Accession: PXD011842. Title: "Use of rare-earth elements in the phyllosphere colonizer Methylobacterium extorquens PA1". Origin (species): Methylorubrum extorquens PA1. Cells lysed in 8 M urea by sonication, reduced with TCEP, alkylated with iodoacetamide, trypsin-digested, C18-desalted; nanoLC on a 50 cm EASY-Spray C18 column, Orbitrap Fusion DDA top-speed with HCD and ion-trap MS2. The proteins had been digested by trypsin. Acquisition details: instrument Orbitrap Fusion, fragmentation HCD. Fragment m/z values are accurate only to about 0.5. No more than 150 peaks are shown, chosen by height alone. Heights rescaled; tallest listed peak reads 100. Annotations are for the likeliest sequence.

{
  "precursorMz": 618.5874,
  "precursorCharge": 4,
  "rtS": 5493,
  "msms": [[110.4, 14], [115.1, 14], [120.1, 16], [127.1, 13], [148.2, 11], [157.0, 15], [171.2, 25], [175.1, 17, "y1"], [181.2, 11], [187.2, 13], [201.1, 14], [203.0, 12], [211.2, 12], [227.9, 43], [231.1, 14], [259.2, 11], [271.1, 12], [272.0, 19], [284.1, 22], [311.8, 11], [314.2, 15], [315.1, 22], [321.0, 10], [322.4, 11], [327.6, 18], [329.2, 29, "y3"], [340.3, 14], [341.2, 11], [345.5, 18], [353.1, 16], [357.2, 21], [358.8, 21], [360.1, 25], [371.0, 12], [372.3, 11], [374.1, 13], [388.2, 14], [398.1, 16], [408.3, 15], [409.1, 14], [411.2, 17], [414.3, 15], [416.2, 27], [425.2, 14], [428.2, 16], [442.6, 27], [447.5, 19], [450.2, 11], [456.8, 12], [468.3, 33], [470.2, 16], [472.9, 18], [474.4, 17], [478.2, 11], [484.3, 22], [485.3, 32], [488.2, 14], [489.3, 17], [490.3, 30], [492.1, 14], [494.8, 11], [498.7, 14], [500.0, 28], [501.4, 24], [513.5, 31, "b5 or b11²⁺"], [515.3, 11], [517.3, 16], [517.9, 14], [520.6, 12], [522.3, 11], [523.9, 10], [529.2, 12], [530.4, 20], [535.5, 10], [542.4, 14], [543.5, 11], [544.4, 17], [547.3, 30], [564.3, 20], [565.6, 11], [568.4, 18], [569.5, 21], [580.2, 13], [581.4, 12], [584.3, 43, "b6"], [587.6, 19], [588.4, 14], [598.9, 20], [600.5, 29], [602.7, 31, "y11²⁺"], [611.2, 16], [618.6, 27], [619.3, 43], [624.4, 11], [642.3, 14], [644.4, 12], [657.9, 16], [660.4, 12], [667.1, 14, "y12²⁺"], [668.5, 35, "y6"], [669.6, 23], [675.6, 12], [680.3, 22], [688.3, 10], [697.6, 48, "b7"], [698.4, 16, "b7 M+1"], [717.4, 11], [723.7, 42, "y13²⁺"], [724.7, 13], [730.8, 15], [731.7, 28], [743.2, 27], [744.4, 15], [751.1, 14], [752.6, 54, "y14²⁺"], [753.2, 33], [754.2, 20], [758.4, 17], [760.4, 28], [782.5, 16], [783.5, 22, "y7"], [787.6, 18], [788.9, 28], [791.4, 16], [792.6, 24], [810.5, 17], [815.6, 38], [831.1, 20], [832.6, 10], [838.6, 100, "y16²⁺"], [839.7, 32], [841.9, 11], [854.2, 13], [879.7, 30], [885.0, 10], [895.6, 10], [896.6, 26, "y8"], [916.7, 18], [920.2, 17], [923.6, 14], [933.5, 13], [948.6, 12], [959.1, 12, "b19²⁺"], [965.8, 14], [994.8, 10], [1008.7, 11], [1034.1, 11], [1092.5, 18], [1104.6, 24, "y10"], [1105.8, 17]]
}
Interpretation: VQVGEALVGDGNEVAHIDLIIGPR (very strong, 99%)
PTMs: none; Chemical formula: C108H179N31O35; Protein: 5,6,7,8-tetrahydromethanopterin hydro-lyase (Mchl_2169, B7KXE2); Position in protein: 7-30; Neutral mass: 2470.320 Da; Order not fixed by the main ion series: V1-A6, G9-D10, A15-H16, G22-P23